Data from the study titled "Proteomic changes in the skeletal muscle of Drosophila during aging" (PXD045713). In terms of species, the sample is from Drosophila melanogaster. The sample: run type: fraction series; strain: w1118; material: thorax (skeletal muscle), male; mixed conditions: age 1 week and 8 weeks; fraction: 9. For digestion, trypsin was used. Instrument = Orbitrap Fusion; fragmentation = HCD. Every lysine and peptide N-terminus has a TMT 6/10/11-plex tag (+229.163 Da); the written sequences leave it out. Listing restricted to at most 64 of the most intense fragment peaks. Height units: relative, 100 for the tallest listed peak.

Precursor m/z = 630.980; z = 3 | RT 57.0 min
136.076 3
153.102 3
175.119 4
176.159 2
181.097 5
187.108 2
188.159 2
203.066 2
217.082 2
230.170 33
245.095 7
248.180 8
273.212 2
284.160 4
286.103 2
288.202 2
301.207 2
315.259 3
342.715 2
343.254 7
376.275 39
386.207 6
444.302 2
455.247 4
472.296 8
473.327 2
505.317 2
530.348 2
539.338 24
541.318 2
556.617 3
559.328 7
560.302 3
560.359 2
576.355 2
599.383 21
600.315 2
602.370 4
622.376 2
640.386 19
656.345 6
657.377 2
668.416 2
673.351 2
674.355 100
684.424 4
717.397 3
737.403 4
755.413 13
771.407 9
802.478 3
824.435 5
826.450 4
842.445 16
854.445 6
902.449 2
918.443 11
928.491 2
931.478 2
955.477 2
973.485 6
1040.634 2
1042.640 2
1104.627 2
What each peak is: 376.275 y1 +K, 539.338 y2 +Y, 640.386 y3 +T, 755.413 y4 +D, 842.445 y5 +S, 973.485 y6 +M, 343.254 b1 +L, 472.296 b2 +E, 559.328 b3 +S, 674.355 b4 +D, 771.407 b5 +P, 918.443 b6 +M[Oxidation], 622.376 y3-18, 737.403 y4-18, 824.435 y5-18, 955.477 y6-18, 541.318 b3-18, 656.345 b4-18, 854.445 b6-64, 315.259 a1, 444.302 a2, 203.066 internal SD, 217.082 internal ES, 245.095 internal PM[Oxidation], 136.076 immonium Y, 230.170 whole tag
Proposed peptide: LESDPM[Oxidation]MSDTYK
Estimated confidence: firm
Molecular formula: C75[13C]8H133N15[15N]2O28S2
Theoretical neutral mass: 1889.9156 Da
Bonds covered: 11 of 11
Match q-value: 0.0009
Protein: Fasciclin-1 (Fas1, P10674)
Taxon: Drosophila melanogaster